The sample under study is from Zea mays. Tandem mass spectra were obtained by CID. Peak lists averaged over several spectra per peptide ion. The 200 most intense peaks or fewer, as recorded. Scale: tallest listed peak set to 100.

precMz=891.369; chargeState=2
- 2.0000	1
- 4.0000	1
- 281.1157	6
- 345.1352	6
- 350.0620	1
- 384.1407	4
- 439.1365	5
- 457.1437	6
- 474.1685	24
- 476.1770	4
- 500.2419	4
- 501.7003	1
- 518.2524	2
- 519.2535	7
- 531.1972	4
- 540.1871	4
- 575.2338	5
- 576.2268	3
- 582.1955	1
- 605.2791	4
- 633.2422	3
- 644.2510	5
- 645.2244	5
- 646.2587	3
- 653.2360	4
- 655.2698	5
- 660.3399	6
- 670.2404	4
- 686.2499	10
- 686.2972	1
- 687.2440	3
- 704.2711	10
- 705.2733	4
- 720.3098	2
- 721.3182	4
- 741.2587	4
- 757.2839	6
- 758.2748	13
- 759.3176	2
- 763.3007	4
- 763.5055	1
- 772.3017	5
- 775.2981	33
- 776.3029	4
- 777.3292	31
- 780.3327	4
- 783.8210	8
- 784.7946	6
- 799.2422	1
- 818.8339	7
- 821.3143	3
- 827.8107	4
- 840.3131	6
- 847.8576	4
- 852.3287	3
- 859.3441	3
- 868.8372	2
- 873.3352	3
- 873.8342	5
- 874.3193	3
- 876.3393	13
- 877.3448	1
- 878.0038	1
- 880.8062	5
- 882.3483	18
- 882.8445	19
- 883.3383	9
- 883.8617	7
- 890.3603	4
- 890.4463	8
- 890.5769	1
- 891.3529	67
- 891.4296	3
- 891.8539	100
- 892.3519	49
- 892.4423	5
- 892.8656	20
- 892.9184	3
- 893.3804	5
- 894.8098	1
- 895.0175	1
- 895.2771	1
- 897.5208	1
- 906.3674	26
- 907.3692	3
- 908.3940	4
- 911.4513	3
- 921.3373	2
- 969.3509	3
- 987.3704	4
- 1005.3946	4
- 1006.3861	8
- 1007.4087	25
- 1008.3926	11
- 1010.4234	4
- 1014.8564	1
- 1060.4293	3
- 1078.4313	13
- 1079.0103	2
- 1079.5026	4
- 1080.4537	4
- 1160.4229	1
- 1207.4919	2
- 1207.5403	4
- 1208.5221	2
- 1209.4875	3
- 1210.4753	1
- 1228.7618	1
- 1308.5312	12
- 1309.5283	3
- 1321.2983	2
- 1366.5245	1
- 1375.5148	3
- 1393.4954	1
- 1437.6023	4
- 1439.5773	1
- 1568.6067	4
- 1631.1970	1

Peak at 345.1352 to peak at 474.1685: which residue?
Gap of 129.0333 observed, consistent with residue mass 129.0426 for glutamate (E).

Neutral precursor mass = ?
1780.723 Da, where the mass equals 2 times (m/z − 1.00728).

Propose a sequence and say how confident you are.
* SQEETEATEGDSEQNK, 0.99

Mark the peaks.
345.1352 [b3] | 457.1437 [b4-17] | 474.1685 [b4] | 500.2419 [y4-18] | 518.2524 [y4] | 531.1972 [y10-17^2+] | 575.2338 [b5] | 605.2791 [y5] | 646.2587 [y12-17^2+] | 686.2499 [b6-18] | 687.2440 [b6-17] | 704.2711 [b6] | 705.2733 [b6 M+1] | 720.3098 [y6] | 757.2839 [b7-18] | 758.2748 [b7-17] | 759.3176 [y7-18] | 775.2981 [b7] | 776.3029 [b7 M+1] | 777.3292 [y7] | 783.8210 [y14^2+] | 847.8576 [y15^2+] | 859.3441 [b8-17] | 876.3393 [b8] | 877.3448 [b8 M+1] | 882.3483 [precursor-18^2+] | 882.8445 [precursor-18^2+ M+1] | 883.3383 [precursor-18^2+ M+2] | 891.3529 [precursor^2+] | 891.8539 [precursor^2+ M+1] | 892.3519 [precursor^2+ M+2] | 892.8656 [precursor^2+ M+3] | 906.3674 [y8] | 907.3692 [y8 M+1] | 987.3704 [b9-18] | 1005.3946 [b9] | 1007.4087 [y9] | 1060.4293 [y10-18] | 1078.4313 [y10] | 1160.4229 [b11-17] | 1207.4919 [y11] | 1308.5312 [y12] | 1309.5283 [y12 M+1] | 1375.5148 [b13-18] | 1393.4954 [b13] | 1437.6023 [y13]